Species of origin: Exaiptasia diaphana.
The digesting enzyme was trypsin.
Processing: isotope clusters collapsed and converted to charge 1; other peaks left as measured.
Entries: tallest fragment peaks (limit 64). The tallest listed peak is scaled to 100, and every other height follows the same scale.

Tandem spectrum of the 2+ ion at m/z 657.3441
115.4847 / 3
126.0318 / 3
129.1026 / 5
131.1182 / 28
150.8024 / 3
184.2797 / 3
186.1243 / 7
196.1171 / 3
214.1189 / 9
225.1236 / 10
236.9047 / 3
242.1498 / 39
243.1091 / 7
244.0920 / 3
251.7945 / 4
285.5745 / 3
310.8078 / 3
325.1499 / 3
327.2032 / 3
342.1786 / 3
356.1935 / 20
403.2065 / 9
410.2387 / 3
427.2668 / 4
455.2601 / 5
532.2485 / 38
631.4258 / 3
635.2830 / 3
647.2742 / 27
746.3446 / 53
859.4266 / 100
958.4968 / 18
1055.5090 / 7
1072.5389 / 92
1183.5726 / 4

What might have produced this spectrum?
- LQNVLVDENNR | very high, 99%

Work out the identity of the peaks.
  859.43 y7
  1072.54 y9
  746.34 y6
  242.15 b2
  532.25 y4
  647.27 y5
  356.19 b3
  958.50 y8
  225.12 b2-NH3
  403.21 y3
  214.12 internal NV
  243.11 internal QN
  1055.51 y9-NH3
  186.12 internal NV-CO
  455.26 b4
  1183.57 y10-NH3
  427.27 a4
  342.18 internal QNV
  327.20 internal NVL
  244.09 internal EN

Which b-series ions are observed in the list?
b2, b3 and b4.

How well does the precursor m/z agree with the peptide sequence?
The mass error is +0.1 ppm, as the calculated m/z is 657.3440.

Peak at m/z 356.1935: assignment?
m/z 356.1935 corresponds to b3, i.e. the first 3 residues (LQN), charge 1+.

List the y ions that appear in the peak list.
y3, y4, y5, y6, y7, y8 and y9.